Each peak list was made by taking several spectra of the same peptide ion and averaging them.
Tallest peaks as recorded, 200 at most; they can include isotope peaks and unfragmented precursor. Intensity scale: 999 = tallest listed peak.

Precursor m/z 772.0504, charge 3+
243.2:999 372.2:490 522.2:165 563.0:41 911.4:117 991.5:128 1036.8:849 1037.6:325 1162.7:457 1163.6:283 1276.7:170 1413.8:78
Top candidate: LEEIQEC(cam)HLVSGDFDYL(+6)LK
Chance of being right: 0.60
Close rivals: nothing close
Peak labels: b2 = 243.2, y17++ = 1036.8, b3 = 372.2, y10 = 1162.7, y10 M+1 = 1163.6

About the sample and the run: Sample origin: Escherichia coli. Fragment ions were generated by HCD. Fragment masses are of low resolution, good to about 0.5 m/z.